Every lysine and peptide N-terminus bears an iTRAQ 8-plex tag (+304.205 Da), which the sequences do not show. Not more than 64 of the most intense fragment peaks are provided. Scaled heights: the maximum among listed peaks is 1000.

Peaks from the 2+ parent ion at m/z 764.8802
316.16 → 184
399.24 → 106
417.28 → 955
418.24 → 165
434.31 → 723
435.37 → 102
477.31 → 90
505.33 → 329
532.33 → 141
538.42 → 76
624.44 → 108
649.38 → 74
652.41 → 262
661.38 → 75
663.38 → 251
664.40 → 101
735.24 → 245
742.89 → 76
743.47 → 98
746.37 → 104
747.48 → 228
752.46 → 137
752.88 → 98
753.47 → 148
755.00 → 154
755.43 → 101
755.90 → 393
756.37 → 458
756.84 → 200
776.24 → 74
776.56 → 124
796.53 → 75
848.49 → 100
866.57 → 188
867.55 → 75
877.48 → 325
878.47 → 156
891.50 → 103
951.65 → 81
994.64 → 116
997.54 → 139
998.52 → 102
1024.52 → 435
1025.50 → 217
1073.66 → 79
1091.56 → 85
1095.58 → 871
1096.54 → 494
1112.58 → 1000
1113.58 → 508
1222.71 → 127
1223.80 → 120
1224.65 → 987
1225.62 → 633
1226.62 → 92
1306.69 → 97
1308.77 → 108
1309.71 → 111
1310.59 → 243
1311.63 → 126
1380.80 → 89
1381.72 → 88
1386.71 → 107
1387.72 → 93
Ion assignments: y3 at 417.28; y4 at 532.33; y5 at 663.38; y6 at 776.56; y7 at 877.48; y8 at 1024.52; y9 at 1095.58; b1 at 434.31; b2 at 505.33; b3 at 652.41; b4 at 753.47; b5 at 866.57; b6 at 997.54; b7 at 1112.58; y3-18 at 399.24; b5-18 at 848.49; b8-18 at 1222.71; a2 at 477.31; a3 at 624.44; p-18(2+) at 756.37; y3 13C at 418.24; b1 13C at 435.37; y5 13C at 664.40; b5 13C at 867.55; y7 13C at 878.47; b6 13C at 998.52; y8 13C at 1025.50; y9 13C at 1096.54; b7 13C at 1113.58; b8-18 13C at 1223.80
Proposed peptide: EAFTIMDQNR
Posterior probability: 99%
Modified residues: only the fixed ones; Matched intensity: 61%; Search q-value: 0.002; Observed mass: 1527.746 Da

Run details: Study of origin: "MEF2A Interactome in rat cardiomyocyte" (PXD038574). Sample from Rattus norvegicus. The sample: strain: Sprague Dawley; material: primary neonatal cardiomyocytes; treatment: anti-Flag immunoprecipitation; medium: DMEM/F12 with 10% fetal bovine serum; mixed conditions: 3 Flag-MEF2A transfected and 3 non-transfected control IPs. Digest: trypsin. How were the spectra acquired? On Orbitrap Fusion, using CID. Fragment m/z values are accurate only to about 0.5.